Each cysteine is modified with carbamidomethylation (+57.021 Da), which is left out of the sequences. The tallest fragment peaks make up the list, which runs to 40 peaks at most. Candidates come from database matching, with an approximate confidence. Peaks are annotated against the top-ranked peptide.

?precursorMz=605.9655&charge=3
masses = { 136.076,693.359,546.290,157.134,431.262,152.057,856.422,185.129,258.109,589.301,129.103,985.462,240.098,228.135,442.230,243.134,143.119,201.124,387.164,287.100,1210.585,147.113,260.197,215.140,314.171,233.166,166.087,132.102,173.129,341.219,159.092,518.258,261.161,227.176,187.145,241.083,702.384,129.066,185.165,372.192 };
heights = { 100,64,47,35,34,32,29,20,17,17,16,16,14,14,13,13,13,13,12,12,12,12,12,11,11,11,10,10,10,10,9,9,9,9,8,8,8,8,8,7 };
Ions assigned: 147.113 = y_1 +K; 260.197 = y_2 +L; 431.262 = y_4 +GN; 546.290 = y_5 +D; 693.359 = y_6 +F; 856.422 = y_7 +Y; 985.462 = y_8 +E; 185.129 = b_2 +AL; 314.171 = b_3 +E; 442.230 = b_4 +Q; 589.301 = b_5 +F; 702.384 = b_6 +L; 129.103 = y_1-18; 157.134 = a_2; 215.140 = internal-LE-28; 228.135 = internal-NL; 233.166 = internal-FL-28; 240.098 = internal-EQ-18; 243.134 = internal-LE; 258.109 = internal-EQ; 261.161 = internal-FL; 287.100 = internal-DGN; 136.076 = Y immonium
Match: ALEQFLQ(+0.98)EYFDGNLK [fairly high, 90%]; or ALEQFLQEYFDGNLK isolated at M+1 [very low, 5%]
Chemical formula: C84H122N18O27 | Calculated monoisotopic mass: 1814.8727 Da | Share of listed intensity explained: 74% | Bond coverage: 12 of 14 | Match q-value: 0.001 | Protein match: Protein disulfide-isomerase A3 (Pdia3, P27773)

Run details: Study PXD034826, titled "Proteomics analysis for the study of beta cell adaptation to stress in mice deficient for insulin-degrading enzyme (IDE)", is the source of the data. The sample is from Mus musculus. Experimental condition: strain: NOD; material: pancreatic islets. Digestion protease: trypsin. What were the spectra measured on? timsTOF. Peaks come from MaxQuant's processed lists, in which most multiply charged fragments are given as 1+.